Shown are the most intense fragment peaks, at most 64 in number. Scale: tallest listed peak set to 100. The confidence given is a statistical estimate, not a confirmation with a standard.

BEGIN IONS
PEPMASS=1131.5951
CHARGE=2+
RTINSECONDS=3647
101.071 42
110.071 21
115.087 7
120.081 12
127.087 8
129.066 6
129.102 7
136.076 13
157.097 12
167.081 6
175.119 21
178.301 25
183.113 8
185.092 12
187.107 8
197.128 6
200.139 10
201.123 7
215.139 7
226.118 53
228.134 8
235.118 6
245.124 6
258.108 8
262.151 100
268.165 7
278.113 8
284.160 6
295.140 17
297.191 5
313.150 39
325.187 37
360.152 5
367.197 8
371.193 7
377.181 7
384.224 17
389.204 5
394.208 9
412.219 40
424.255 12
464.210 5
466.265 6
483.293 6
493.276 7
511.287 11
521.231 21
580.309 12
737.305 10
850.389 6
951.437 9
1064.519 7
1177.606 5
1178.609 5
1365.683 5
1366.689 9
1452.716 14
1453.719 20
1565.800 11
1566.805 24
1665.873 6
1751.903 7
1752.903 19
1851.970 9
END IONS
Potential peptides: {"SPQVVSVISSTLITLSEGSDSR": "confident, 99%"}
Mods: none | Elemental formula: C95H164N26O37 | Monoisotopic mass: 2261.1751 Da | Matched intensity: 75% | Cleavages seen: 17 of 21
Interpreted peaks: 101.071 immonium Q | 157.097 a2+ | 167.081 b2-H2O+ | 175.119 y1+ | 183.113 IS-H2O internal | 185.092 b2+ | 187.107 VS internal | 197.128 TL-H2O internal | 200.139 QV-CO internal | 201.123 IS internal | 215.139 TL internal | 226.118 PQ internal | 228.134 QV internal | 245.124 y2-NH3+ | 262.151 y2+ | 295.140 b3-H2O+ | 313.150 b3+ | 325.187 PQV internal | 360.152 y3-NH3+ | 377.181 y3+ | 384.224 a4+ | 389.204 ISST internal | 394.208 b4-H2O+ | 412.219 b4+ | 424.255 PQVV internal | 464.210 y4+ | 483.293 a5+ | 493.276 b5-H2O+ | 511.287 b5+ | 521.231 y5+ | 580.309 b6-H2O+ | 737.305 y7+ | 850.389 y8+ | 951.437 y9+ | 1064.519 y10+ | 1177.606 y11+ | 1178.609 y11+ M+1 | 1365.683 y13+ | 1452.716 y14+ | 1453.719 y14+ M+1 | 1565.800 y15+ | 1751.903 y17+

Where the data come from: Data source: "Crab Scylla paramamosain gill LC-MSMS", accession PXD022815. Sample species: Scylla paramamosain. Protease for the digest: trypsin. Fragmentation by HCD; spectra measured on Orbitrap Fusion Lumos.